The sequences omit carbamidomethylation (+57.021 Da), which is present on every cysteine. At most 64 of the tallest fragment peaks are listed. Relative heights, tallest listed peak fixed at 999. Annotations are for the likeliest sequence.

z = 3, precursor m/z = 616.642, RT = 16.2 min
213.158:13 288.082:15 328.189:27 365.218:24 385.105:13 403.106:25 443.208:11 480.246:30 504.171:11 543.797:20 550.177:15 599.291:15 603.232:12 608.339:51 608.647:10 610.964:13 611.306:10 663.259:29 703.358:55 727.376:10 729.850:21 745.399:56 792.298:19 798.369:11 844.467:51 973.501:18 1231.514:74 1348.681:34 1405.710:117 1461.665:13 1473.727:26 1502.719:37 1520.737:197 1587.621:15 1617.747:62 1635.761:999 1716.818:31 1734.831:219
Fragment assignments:
y3 +FAK	365.22
y4 +D	480.25
y5 +K	608.34
y6 +H	745.40
y7 +V	844.47
y8 +E	973.50
y9^2+ +L	543.80
y11 +DF	1348.68
y12 +G	1405.71
y12^2+	703.36
y13 +D	1520.74
y14 +D	1635.76
y15 +V	1734.83
b2 +LV	213.16
b3 +D	328.19
b4 +D	443.21
y13-H2O	1502.72
y14-H2O	1617.75
y15-H2O	1716.82
precursor-NH3^3+	610.96
int(DDG)	288.08
int(DDGD)	403.11
Hits:
1) LVDDGDFLEVHKDFAK | 99%
Chemical formula: C84H126N20O27
Explained intensity: 87%
Species: Akkermansia muciniphila
Measured neutral mass: 1846.904 Da

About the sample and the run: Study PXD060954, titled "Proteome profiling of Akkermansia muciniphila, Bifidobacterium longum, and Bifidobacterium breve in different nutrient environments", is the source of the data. The sample analysed here came from Akkermansia muciniphila ATCC BAA-835. Recorded for this sample: strain: ATCC BAA-835; treatment: monoculture; medium: BHI base medium; material: cell pellet; time: 24 h. Proteins were subjected to digestion with trypsin. Acquisition instrument: timsTOF Pro.